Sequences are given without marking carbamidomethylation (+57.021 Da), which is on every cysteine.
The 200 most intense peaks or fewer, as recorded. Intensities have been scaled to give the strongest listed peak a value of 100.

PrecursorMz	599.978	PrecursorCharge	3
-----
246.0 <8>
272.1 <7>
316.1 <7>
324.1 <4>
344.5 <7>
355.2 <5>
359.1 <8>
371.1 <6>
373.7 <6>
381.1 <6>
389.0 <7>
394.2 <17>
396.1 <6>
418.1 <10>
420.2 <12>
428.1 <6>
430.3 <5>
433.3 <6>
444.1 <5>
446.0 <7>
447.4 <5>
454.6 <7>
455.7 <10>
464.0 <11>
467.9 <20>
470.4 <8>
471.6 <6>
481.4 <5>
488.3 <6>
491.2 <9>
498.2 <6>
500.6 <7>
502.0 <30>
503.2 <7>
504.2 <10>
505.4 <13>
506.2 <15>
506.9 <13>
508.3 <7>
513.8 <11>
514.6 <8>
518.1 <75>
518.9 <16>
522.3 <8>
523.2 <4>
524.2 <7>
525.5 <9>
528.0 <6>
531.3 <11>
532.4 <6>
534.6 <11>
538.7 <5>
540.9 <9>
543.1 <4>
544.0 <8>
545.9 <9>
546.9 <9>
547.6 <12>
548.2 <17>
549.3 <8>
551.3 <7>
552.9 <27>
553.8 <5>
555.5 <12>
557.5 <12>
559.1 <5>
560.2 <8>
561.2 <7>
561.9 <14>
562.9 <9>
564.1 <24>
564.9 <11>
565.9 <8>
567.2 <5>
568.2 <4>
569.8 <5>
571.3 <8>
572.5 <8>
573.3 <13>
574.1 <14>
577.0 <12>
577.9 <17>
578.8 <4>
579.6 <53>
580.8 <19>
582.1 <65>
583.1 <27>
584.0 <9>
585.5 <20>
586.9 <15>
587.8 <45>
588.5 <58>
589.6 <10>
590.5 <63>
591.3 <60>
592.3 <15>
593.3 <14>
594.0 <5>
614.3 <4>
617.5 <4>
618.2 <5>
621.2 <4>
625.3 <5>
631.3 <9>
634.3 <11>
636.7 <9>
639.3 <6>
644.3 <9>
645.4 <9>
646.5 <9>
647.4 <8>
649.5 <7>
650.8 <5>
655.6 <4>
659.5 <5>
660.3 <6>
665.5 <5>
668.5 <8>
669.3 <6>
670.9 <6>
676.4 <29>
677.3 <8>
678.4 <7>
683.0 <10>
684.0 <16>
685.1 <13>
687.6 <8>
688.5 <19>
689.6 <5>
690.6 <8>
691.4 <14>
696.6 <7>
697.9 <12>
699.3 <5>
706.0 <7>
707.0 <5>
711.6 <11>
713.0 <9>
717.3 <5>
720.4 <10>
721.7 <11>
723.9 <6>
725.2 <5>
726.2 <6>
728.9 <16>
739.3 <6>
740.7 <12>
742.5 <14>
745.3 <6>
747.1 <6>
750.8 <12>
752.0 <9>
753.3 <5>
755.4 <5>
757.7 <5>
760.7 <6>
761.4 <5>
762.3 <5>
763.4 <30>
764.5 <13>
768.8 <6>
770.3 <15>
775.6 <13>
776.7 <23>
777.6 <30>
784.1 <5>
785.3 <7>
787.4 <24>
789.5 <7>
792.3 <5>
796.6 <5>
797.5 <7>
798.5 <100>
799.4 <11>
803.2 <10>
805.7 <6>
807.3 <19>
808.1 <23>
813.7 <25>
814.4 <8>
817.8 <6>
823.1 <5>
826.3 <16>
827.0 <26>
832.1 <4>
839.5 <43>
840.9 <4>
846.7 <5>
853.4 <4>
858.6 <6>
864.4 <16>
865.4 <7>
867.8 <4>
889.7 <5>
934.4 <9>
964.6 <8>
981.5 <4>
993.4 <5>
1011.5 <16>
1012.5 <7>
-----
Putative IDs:
* ALGFNQGVFTSDMALVK, fairly confident
Intensity explained: 13%; Bond coverage: 9 of 16; Residues whose order the peaks leave open: A1-N5, G7-V8, D12-M13, V16-K17
Peak labels:
y2	246.0
b8++	394.2
y4	430.3
b9++	467.9
b5	503.2
b10++	518.1
b11++	561.9
b6	631.3
y6	676.4
y6 isotope	677.3
b14++	720.4
y7	763.4
y7 isotope	764.5
b8	787.4
y8	864.4
y8 isotope	865.4
b9	934.4
y9	1011.5
y9 isotope	1012.5

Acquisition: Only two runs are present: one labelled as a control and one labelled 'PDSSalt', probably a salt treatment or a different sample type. The digestion used trypsin. Dissociation method: CID. Fragments were measured at unit resolution, so match them within 0.5 m/z.